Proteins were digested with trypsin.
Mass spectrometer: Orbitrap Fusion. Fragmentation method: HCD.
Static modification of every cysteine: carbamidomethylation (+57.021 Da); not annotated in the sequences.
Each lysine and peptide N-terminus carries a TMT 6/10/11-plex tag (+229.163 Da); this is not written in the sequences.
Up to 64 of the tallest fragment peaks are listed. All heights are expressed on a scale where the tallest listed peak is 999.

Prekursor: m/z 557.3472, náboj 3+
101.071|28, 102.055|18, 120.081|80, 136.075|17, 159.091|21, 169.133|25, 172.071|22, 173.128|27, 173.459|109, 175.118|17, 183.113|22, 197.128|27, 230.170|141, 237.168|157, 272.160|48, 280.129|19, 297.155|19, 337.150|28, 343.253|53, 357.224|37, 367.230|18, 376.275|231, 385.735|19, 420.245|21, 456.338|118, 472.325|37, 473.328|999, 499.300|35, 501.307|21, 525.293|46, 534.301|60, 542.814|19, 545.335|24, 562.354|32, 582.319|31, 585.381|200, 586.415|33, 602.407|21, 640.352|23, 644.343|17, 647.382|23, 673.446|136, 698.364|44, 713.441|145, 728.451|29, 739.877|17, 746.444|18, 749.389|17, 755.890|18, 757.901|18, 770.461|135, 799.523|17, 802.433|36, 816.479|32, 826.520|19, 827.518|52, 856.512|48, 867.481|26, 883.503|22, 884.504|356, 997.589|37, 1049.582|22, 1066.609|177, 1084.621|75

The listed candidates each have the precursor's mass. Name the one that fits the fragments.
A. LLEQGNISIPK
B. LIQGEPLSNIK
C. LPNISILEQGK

LLEQGNISIPK, choice A. Ion matches (b and y): 13 for A, 4 for B and 2 for C.

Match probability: 99%
Peak identities: 101.071 Imm-Q, 102.055 Imm-E, 172.071 int(GN), 230.170 intact tag, 237.168 y2++, 343.253 b1+, 376.275 y1+, 456.338 b2+, 473.328 y2+, 585.381 b3+, 586.415 y3+, 673.446 y4+, 713.441 b4+, 770.461 b5+, 856.512 a6+, 867.481 b6-NH3+, 884.504 b6+, 997.589 b7+, 1066.609 b8-H2O+, 1084.621 b8+